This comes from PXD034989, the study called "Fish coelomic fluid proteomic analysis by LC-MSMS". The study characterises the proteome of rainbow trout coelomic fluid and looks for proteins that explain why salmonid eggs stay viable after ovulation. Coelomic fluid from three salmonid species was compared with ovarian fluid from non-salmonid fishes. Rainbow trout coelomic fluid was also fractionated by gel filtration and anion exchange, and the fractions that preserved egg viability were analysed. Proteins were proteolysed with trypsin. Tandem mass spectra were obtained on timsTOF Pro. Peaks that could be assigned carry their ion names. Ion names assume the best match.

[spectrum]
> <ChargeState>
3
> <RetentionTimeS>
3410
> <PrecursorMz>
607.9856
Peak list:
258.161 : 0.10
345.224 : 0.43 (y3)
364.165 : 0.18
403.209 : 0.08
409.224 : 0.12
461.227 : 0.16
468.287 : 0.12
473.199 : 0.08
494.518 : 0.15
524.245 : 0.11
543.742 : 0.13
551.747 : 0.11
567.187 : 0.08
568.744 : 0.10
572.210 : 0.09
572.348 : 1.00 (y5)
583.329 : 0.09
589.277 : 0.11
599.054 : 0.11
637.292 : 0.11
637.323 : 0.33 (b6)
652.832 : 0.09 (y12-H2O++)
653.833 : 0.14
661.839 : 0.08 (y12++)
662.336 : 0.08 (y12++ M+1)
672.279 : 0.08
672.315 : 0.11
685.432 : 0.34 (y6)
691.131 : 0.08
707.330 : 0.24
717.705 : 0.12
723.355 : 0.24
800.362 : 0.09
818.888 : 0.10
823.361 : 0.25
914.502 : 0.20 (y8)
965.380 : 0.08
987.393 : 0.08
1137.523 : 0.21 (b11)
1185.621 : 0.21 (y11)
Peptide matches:
1. SLDALHSPSDNINIAVR: 90%
Molecular formula: C77H128N24O27 | Calculated monoisotopic mass: 1820.9381 Da | Mass error: -1.7 ppm | Matched intensity: 45% | Measured neutral mass: 1820.935 Da | Order not shown by the fragments: S1-L5, S7-S9, D10-N11, N13-I14, A15-R17